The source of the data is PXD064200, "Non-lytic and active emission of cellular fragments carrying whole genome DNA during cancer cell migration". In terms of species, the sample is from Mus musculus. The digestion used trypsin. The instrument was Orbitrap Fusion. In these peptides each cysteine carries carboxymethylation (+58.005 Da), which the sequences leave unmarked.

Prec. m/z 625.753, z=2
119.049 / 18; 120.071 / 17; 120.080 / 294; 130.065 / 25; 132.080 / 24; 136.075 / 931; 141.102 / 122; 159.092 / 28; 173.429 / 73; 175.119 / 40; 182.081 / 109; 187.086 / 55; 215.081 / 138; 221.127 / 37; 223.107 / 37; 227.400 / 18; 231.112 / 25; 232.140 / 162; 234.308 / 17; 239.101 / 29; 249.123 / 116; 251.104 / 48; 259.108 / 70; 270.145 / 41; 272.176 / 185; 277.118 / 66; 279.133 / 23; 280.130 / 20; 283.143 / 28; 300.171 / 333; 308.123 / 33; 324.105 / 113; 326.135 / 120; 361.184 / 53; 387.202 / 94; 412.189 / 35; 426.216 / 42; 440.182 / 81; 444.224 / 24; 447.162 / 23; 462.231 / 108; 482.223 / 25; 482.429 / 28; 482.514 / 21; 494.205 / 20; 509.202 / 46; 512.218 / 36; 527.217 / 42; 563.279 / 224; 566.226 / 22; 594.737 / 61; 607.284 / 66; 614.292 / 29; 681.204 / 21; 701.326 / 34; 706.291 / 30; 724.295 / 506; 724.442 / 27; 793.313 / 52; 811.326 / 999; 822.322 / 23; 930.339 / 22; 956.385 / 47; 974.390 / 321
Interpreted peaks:
m/z 175.119: y1 +R
m/z 232.140: y2 +G
m/z 361.184: y3 +E
m/z 462.231: y4 +T
m/z 563.279: y5 +T
m/z 724.295: y6 +C
m/z 811.326: y7 +S
m/z 974.390: y8 +Y
m/z 277.118: b2 +(+27.99)-TF
m/z 440.182: b3 +Y
m/z 527.217: b4 +S
m/z 444.224: y4-H2O
m/z 793.313: y7-H2O
m/z 956.385: y8-H2O
m/z 259.108: b2-H2O
m/z 509.202: b4-H2O
m/z 249.123: a2
m/z 412.189: a3
m/z 223.107: int. YS-CO
m/z 251.104: int. YS
m/z 120.080: imm(F)
m/z 136.075: imm(Y)
Putative peptide: (+27.99)-TFYSCTTEGR, likely, 80%; alternatively T(+27.99)FYSCTTEGR, unlikely, 5%
The site of the modification is ambiguous.
Taxon: Mus musculus | Measured neutral mass: 1249.491 Da